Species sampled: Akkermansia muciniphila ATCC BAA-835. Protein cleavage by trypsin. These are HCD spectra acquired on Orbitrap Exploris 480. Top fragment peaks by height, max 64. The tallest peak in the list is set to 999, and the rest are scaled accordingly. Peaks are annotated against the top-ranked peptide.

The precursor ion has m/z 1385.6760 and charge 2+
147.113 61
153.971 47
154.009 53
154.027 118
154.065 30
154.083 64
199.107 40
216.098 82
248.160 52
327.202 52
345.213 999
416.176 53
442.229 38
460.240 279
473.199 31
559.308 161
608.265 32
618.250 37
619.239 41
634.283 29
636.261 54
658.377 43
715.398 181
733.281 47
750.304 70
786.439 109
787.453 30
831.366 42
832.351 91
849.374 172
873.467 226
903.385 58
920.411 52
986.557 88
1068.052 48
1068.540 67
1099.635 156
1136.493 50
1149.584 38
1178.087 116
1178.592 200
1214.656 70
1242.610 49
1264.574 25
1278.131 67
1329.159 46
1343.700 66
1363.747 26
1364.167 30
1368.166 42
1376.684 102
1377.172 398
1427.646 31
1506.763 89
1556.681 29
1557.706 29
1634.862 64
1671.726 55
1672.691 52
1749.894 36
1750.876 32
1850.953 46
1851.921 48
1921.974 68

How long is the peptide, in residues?
It has 26 residues.

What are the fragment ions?
- y(3), 345.213
- precursor-NH3 2+, 1377.172
- y(4), 460.240
- y(9), 873.467
- y(22) 2+ iso1, 1178.592
- y(7), 715.398
- b(8), 849.374
- y(5), 559.308
- y(11), 1099.635
- y(22) 2+, 1178.087
- y(8), 786.439
- precursor-H2O 2+, 1376.684
- b(8)-NH3, 832.351
- y(14), 1506.763
- y(10), 986.557
- b(2), 216.098
- b(7), 750.304
- y(12), 1214.656
- y(18), 1921.974
- y(24) 2+, 1278.131
- y(13), 1343.700
- y(15), 1634.862
- y(1), 147.113
- b(9)-NH3, 903.385
- b(15), 1671.726
- b(6), 636.261
- b(4), 416.176
- y(2), 248.160
- b(9), 920.411
- y(3)-H2O, 327.202
- b(11), 1136.493
- y(23) 2+, 1242.610
- y(20) 2+, 1068.052
- b(7)-NH3, 733.281
- y(17), 1850.953
- y(6), 658.377
- b(8)-H2O, 831.366
- b(6)-NH3, 619.239
- internal PT, 199.107
- y(21) 2+, 1149.584
- y(4)-H2O, 442.229
- b(6)-H2O, 618.250
- y(16), 1749.894
- a(6), 608.265
- b(13), 1427.646
- b(5), 473.199
- b(14), 1556.681
- b(12), 1264.574

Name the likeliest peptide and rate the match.
NTAEGYNVATDKYEDLLSAGVVDPTK (prob. 0.99)

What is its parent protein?
Chaperonin GroEL (groEL, B2UKV8), residues 472 to 497.

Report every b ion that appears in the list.
b2, b4, b5, b6, b7, b8, b9, b11, b12, b13, b14 and b15.

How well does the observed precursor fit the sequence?
+1.1 ppm, based on a calculated m/z of 1385.6745.